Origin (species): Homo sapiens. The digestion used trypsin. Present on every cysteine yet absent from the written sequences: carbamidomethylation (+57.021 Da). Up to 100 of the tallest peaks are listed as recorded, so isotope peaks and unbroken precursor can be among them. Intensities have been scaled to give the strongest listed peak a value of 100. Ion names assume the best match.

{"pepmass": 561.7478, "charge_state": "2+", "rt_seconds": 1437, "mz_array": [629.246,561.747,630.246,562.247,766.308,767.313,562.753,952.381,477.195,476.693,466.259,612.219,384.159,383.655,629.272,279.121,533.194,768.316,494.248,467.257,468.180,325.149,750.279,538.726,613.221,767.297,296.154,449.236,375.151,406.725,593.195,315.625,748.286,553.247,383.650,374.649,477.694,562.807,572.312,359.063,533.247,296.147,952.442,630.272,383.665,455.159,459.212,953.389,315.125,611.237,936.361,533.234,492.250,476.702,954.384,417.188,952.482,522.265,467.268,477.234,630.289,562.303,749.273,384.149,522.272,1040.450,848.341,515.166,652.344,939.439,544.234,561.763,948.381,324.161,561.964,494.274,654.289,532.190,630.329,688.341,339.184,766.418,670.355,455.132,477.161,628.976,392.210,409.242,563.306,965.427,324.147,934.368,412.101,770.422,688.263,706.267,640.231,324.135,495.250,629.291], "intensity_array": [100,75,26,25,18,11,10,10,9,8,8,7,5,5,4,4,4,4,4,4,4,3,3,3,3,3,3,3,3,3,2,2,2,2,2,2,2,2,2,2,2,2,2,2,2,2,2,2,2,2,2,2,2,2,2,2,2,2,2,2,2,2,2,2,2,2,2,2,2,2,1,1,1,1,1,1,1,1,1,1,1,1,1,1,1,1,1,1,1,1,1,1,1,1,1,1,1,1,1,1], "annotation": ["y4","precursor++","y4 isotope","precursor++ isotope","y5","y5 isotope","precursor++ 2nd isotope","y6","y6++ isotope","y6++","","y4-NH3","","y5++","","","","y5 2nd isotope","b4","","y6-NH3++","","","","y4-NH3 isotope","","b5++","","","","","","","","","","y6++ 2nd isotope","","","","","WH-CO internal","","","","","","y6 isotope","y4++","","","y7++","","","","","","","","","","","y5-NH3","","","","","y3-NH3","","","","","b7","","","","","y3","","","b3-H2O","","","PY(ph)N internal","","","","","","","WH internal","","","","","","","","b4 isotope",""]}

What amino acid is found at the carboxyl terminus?
Arginine, symbol R.

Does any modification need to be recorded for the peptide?
Yes, it is modified: phosphorylation on Y6.

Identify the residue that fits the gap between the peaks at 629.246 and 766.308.
The distance between the peaks is 137.062, which fits the residue mass of histidine (H), 137.059.

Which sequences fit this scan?
1. GLWHPY(ph)NR (99%)

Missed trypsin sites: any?
No missed sites.

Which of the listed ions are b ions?
b4, b5 and b7.